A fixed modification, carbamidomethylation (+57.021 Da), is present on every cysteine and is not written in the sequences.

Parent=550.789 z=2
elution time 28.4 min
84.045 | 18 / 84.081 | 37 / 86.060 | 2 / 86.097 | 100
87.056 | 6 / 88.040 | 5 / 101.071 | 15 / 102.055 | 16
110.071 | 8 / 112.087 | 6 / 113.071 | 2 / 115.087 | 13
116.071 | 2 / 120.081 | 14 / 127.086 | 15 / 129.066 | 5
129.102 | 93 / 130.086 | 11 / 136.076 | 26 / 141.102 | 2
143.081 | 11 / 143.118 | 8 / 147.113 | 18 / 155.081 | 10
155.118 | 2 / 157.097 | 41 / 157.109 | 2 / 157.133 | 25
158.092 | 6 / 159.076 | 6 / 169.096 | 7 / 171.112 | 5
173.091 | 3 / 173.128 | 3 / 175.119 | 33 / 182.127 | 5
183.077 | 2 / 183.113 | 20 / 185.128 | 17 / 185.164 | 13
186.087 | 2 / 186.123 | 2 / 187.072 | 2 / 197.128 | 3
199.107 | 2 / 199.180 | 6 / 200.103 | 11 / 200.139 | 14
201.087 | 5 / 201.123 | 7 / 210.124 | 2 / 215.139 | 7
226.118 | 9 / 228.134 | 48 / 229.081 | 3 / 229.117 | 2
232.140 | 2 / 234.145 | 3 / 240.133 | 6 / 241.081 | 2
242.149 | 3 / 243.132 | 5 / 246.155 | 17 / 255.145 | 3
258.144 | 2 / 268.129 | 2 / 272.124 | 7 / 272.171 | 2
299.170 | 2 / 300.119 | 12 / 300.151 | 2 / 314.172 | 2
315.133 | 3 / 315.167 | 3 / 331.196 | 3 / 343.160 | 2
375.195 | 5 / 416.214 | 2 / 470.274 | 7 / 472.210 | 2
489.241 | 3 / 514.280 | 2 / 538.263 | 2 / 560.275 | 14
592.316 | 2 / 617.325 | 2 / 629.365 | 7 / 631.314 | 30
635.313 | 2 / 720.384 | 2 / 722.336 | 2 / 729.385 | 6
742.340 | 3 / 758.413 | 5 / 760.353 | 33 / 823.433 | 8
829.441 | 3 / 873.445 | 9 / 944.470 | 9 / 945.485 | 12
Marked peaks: 84.05 -> Imm-E-H2O, 86.10 -> Imm-L/I, 87.06 -> Imm-N, 102.06 -> Imm-E, 112.09 -> Imm-R-NH3, 115.09 -> int AA-CO, 129.10 -> a(2), 143.08 -> int AA, 143.12 -> int VA-CO, 157.10 -> b(2), 157.11 -> y(1)-H2O, 157.13 -> int AL-CO, 158.09 -> y(1)-NH3, 171.11 -> int VA, 173.09 -> int EA-CO, 175.12 -> y(1), 183.08 -> int EA-H2O, 185.13 -> int AL, 186.09 -> int AN, 200.14 -> a(3), 201.09 -> int EA, 210.12 -> b(3)-H2O, 215.14 -> int LE-CO, 228.13 -> b(3), 243.13 -> int LE, 246.16 -> y(2), 272.12 -> int EAA, 314.17 -> int ALE, 375.20 -> y(3), 472.21 -> y(4)-NH3, 489.24 -> y(4), 560.28 -> y(5), 631.31 -> y(6), 742.34 -> y(7)-H2O, 760.35 -> y(7), 873.45 -> y(8), 944.47 -> y(9)
Best hit: GVALEAANEAR
P(correct): 99%
Molecular formula: C45H77N15O17
Intensity explained: 61%
Bond coverage: 9 of 10
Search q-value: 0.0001
Measured neutral mass: 1099.563 Da
Order taken from the database: G1-V2

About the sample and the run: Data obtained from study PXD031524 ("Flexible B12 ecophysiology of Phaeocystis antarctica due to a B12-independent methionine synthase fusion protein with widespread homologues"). The sample was taken from Phaeocystis antarctica. enzyme=trypsin. These spectra were measured on Q Exactive.